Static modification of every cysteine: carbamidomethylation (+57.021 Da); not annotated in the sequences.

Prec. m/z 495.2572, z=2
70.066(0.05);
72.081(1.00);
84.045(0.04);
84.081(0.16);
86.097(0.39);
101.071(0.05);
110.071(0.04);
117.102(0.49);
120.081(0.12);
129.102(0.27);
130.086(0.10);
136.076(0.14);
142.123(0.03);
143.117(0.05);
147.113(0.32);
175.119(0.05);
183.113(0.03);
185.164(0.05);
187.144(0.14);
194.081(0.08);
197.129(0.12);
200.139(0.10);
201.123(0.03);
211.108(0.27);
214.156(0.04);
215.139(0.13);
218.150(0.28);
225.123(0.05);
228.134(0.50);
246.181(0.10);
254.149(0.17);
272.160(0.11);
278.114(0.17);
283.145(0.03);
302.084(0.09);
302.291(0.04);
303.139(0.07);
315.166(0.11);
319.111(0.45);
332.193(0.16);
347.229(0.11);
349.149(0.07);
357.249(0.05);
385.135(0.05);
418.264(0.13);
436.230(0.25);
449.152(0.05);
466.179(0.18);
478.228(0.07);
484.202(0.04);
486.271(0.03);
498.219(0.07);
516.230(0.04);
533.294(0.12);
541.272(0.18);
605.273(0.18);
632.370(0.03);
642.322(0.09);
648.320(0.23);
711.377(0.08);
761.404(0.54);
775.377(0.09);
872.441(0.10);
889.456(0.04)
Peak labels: y1 = 175.119; y5 = 605.273; y5^2 = 303.139; y7 = 775.377; b2 = 215.139; b3 = 272.160; y5-CH4SO = 541.272; y7-CH4SO = 711.377; b2-H2O = 197.129; b3-H2O = 254.149; a2 = 187.144; P immonium = 70.066; E-H2O immonium = 84.045; L/I immonium = 86.097
Proposed sequence: ITGLPEGM[+15.9949]R
P(correct): 95%
PTMs: oxidation on M8
Calculated mass: 988.5012 Da
Precursor error: -1.3 ppm
Explained intensity: 19%
Bonds covered: 4 of 8
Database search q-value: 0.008
Protein: Similar to arginine/serine-rich splicing factor 7 (Esi_0638_0002, D7G5E4)
Residues: 129-137
Precursor neutral mass: 988.500 Da
Further peaks fit a co-eluting peptide: VQLDDATVK/2 at m/z 494.77, with y1 = 147.113; b2 = 228.134; y2 = 246.181; y3 = 347.229; y4 = 418.264; y5 = 533.294; y6 = 648.320; y7 = 761.404

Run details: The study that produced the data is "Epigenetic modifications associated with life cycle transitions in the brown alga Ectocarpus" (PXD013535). In terms of species, the sample is from Ectocarpus siliculosus. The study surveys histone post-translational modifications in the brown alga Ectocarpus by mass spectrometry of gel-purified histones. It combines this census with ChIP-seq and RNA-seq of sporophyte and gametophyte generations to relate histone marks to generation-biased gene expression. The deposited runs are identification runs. Recorded for this sample: strain: Ec32; material: histones from isolated nuclei; extract: acid-extracted histones, SDS-PAGE gel band, protease digest. Proteolysis: trypsin. Instrument = Q Exactive HF-X; fragmentation = HCD.